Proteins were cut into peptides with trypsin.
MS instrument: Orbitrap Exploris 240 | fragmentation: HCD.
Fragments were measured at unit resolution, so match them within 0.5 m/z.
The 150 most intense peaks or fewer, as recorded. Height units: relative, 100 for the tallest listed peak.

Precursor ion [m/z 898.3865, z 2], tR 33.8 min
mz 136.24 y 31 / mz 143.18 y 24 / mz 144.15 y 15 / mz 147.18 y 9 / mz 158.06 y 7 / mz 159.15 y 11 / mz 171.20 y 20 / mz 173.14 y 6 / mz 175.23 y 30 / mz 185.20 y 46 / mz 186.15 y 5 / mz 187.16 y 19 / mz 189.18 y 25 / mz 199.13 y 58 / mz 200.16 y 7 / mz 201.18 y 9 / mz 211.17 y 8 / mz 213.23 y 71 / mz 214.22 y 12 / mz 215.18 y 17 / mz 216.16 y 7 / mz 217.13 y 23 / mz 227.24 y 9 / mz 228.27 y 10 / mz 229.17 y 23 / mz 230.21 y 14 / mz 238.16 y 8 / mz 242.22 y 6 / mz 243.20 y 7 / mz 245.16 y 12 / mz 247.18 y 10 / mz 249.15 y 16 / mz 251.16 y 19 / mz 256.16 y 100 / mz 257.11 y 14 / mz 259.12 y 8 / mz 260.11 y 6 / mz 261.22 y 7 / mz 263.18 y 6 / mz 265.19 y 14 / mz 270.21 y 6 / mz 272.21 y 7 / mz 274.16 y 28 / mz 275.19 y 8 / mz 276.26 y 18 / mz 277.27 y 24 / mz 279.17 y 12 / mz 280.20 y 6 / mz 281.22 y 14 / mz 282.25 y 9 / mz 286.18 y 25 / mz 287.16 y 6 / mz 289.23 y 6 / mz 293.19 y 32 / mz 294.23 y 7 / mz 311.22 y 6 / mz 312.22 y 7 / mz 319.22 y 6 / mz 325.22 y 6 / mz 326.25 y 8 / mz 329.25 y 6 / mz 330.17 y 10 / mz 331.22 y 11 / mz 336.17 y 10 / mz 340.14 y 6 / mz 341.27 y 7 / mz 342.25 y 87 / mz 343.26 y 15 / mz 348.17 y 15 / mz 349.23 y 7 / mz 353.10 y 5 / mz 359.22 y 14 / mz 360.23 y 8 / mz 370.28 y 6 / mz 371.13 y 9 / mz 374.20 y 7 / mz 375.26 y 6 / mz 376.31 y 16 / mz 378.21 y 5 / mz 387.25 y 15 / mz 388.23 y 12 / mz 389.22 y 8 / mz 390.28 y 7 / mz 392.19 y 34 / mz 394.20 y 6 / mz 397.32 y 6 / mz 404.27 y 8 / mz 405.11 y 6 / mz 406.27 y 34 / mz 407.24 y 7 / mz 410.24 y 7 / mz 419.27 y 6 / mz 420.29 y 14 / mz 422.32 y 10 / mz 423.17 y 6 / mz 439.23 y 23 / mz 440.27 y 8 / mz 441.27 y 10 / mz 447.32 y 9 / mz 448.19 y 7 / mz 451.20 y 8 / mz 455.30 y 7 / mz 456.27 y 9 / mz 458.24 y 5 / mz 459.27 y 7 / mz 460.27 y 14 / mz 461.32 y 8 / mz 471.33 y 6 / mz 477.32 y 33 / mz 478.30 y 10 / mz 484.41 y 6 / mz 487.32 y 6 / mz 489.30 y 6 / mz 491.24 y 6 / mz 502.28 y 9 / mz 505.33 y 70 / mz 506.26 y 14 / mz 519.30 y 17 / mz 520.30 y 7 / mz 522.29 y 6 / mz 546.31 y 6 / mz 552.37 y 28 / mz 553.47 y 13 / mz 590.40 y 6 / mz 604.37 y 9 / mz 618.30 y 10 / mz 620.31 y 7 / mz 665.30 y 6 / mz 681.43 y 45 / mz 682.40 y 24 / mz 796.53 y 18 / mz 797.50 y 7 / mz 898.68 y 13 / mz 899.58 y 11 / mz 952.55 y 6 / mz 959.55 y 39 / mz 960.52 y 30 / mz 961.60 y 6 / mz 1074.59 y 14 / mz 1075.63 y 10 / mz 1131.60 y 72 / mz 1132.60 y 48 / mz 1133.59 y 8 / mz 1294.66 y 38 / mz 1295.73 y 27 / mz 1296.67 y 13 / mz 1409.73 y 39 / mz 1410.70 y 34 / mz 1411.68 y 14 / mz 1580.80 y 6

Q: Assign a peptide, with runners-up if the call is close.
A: DTGLDYGDYDELYTR
Confidence in the match: 0.99

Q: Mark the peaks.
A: b3-H2O 256.16 | y9 1131.60 | b2-H2O 199.13 | y9 isotope 1132.60 | y5 681.43 | y11 1409.73 | y7 959.55 | y10 1294.66 | y11 isotope 1410.70 | immonium Y 136.24 | y7 isotope 960.52 | y1 175.23 | y4 552.37 | b3 274.16 | y10 isotope 1295.73 | a2 189.18 | y5 isotope 682.40 | b2 217.13 | y3 439.23 | y2 276.26 | y6 796.53 | b4 387.25 | y8 1074.59 | a4 359.22 | y4 isotope 553.47 | y8 isotope 1075.63 | y3-NH3 422.32 | b5 502.28 | y3 isotope 440.27 | y6 isotope 797.50 | b5-H2O 484.41 | b4-NH3 370.28 | b6 665.30

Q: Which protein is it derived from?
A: LOW QUALITY PROTEIN: nidogen-2 (LOC408797, A0A7M7L2C4), residues 533 to 547.

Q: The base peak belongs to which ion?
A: Peak m/z 256.16 -> b3-H2O: the first 3 residues (DTG), charge 1+ after loss of water.

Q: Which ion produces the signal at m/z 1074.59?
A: m/z 1074.59 is labelled y8, which refers to the last 8 residues (DYDELYTR), charge 1+.